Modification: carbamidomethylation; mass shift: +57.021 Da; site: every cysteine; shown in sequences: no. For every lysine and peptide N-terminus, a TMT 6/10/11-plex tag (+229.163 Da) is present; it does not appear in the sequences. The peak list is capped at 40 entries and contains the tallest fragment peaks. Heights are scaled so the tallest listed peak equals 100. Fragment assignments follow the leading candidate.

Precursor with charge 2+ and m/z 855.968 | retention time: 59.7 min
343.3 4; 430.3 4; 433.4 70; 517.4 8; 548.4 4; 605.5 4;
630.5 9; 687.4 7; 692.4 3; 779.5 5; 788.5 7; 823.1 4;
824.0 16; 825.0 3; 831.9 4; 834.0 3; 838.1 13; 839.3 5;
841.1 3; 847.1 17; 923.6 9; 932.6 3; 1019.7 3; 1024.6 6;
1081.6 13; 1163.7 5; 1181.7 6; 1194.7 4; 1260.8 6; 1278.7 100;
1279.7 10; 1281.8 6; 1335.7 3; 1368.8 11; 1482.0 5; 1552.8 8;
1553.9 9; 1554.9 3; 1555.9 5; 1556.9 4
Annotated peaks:
343.3 → b1
430.3 → b2
433.4 → y2
517.4 → b3
548.4 → y3
605.5 → y4
630.5 → b4
687.4 → b5
692.4 → y5
779.5 → y6
788.5 → b6
847.1 → p-H2O²⁺
923.6 → y8
932.6 → b8
1019.7 → b9
1024.6 → y9
1081.6 → y10
1163.7 → b11
1194.7 → y11
1260.8 → b12-H2O
1278.7 → b12
1279.7 → b12+i
1281.8 → y12
1335.7 → b13
1368.8 → y13
Proposed peptide: LSSLGTGSSSGN(deam)GK, firm
Calculated mass: 1709.9201 Da; Backbone bonds with an ion: 12 of 13; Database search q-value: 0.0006; Protein match: E2F-associated phosphoprotein (EAPP, Q56P03); Residues: 80-93; Precursor neutral mass: 1709.921 Da; Order taken from the database: G7-S8

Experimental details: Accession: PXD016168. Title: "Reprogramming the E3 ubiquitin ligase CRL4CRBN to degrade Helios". Sample organism: Homo sapiens. Conditions of this sample: run type: fraction series; strain: Jurkat; material: cells; health: T-cell acute lymphoblastic leukemia cell line; time: 4 hours; tmt channels: vehicle (DMSO) x3, ALV1 1 µM, ALV2 1 µM; fraction: 20. Digested with trypsin. Fragmentation: CID; instrument: Orbitrap Fusion Lumos. MS2 resolution: low (0.5 m/z tolerance).